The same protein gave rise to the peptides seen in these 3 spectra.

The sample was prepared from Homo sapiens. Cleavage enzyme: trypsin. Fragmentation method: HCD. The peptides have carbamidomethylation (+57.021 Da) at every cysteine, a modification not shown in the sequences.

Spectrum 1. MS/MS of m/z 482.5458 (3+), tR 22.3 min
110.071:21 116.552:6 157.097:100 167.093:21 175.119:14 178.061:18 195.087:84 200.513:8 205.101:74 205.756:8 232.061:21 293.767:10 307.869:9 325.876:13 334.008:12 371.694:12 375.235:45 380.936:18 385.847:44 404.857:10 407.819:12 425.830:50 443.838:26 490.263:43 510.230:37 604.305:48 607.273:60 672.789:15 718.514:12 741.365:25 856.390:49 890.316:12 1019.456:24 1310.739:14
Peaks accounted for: imm. H 110.071 | int GH-CO 167.093 | y1 175.119 | int GH 195.087 | a2 205.101 | y3 375.235 | y4 490.263 | y8 2+ 510.230 | y5 604.305 | y10 2+ 607.273 | y11 2+ 672.789 | y6 741.365 | y7 856.390 | y8 1019.456
Possible peptides: {"TMGHYN(deam)HNDSLR": 0.99}

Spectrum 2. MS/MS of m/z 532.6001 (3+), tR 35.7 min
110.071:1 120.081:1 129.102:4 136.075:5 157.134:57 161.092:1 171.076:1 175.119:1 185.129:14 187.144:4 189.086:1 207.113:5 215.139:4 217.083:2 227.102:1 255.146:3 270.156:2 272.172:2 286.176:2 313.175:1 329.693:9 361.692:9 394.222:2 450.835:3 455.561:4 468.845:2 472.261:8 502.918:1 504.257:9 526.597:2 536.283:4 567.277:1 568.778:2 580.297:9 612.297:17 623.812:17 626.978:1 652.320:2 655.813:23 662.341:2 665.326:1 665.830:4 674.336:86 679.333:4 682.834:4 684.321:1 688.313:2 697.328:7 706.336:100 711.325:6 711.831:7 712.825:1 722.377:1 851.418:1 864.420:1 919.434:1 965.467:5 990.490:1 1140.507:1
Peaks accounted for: imm. F 120.081 | a2 157.134 | int TS-CO 161.092 | int TS-H2O 171.076 | y1 175.119 | b2 185.129 | int IT-CO 187.144 | int TS 189.086 | int IT 215.139 | int SE 217.083 | y2-NH3 255.146 | y2 272.172 | b3 286.176 | y5-CH4SO 2+ 329.693 | y5 2+ 361.692 | y8-CH4SO 2+ 472.261 | y8 2+ 504.257 | parent-H2O 3+ 526.597 | y9 2+ 568.778 | b11-H2O 2+ 580.297 | y10 2+ 612.297 | y11-CH4SO 2+ 623.812 | y11 2+ 655.813 | y12-CH4SO 2+ 674.336 | y12-H2O 2+ 697.328 | y12 2+ 706.336 | y5 722.377 | y8-NH3 990.490
Possible peptides: {"AITSSEAVDRFM(ox)PR": 0.99}

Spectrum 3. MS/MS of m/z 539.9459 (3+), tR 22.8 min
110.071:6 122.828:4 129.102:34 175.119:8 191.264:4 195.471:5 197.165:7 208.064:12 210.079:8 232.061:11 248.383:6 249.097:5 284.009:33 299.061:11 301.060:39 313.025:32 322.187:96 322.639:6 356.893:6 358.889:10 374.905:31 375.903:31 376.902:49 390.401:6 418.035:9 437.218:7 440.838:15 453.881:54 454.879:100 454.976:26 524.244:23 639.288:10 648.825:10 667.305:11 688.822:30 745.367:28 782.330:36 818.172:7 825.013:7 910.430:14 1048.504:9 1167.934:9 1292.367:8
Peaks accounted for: imm. H 110.071 | y1 175.119 | y2 322.187 | y3 437.218 | y8 2+ 524.244 | y10 2+ 639.288 | b11 2+ 648.825 | y5 667.305 | y11 2+ 688.822 | y12 2+ 745.367 | y6 782.330 | y7 910.430
Possible peptides: {"KLVTEHKDTEDFR": 0.99}

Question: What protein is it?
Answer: RNA-binding protein 48 (RBM48, Q5RL73).

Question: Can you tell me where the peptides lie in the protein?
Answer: KLVTEHKDTEDFR (157-169), TMGHYNHNDSLR (234-245), AITSSEAVDRFMPR (264-277).

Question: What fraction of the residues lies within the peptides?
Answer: The coverage comes to 39 of 367 residues, or 11%.